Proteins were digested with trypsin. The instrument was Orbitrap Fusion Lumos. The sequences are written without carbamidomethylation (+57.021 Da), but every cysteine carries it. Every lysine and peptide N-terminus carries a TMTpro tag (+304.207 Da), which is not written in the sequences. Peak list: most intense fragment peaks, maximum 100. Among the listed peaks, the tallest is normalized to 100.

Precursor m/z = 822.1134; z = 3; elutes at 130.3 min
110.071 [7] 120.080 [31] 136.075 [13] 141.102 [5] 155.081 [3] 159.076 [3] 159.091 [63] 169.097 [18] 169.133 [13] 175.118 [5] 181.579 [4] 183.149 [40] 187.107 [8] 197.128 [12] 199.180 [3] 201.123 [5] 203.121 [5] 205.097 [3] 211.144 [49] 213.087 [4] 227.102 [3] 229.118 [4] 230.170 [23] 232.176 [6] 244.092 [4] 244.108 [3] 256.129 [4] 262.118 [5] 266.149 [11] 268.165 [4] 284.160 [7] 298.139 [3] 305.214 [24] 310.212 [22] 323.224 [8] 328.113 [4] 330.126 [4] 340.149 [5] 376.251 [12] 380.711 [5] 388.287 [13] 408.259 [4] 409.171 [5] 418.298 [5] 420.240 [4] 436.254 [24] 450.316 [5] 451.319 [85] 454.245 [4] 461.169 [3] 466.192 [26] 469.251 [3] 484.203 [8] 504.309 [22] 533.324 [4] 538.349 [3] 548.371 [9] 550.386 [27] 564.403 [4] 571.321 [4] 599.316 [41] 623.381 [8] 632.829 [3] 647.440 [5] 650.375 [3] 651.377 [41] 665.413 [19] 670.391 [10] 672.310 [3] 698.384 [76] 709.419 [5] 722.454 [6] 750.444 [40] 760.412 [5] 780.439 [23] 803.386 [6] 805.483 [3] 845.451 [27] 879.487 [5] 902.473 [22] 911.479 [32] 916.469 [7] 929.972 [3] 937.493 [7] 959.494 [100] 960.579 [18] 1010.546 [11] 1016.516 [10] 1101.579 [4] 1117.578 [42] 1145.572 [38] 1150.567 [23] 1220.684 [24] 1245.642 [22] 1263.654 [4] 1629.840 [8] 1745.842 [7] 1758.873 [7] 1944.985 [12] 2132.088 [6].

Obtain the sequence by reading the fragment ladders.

The precursor, m/z 822.1134 with charge state 3+, has neutral mass 2463.318 Da.

Reading from the C-terminal end, the y series starts at water plus a proton (19.018):
y1 451.319: +432.301 = K(+304.21)
y2 550.386: +99.067 = V
y3 665.413: +115.027 = D
y4 780.439: +115.026 = D
y5 911.479: +131.040 = M
y6 1010.546: +99.067 = V
y8 1220.684: +210.138 = possibly L/I + P
Spacing between the final y ion and MH+: 1243.64 = a stretch that the mass alone does not identify

From a start of one proton (1.007), the b ions read from the N-terminal end:
b1 436.254: +435.247 = M with the terminal +304.21
b2 599.316: +163.062 = Y
b3 698.384: +99.068 = V
b4 845.451: +147.067 = F
b5 902.473: +57.022 = G
b6 959.494: +57.021 = G
b7 1145.572: +186.078 = W

The complement of y 1220.684 lies 99.08 from b 1145.572: V

Partial sequence: MYVFGGWV{210.138}VMDDVK.

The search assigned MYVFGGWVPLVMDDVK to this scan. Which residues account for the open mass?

PL accounts for the 210.138 gap (calc. 210.137).
Whole peptide: calculated 2463.319 Da, measured 2463.318.

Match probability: 99%
Fragment assignments:
ion	m/z
immonium F	120.080
immonium Y	136.075
immonium W	159.091
VP-CO internal	169.133
PL-CO internal	183.149
VP internal	197.128
FG internal	205.097
PL internal	211.144
GW internal	244.108
FGG internal	262.118
tag ion	305.214
VPL internal	310.212
DDV internal	330.126
a1	408.259
b1	436.254
y1	451.319
VMDD internal	461.169
y2	550.386
a2	571.321
b2	599.316
y9-H2O(2+)	651.377
y3	665.413
a3	670.391
b3	698.384
y4	780.439
b4	845.451
b5	902.473
y5	911.479
b6	959.494
y6	1010.546
a7	1117.578
b7	1145.572
y8	1220.684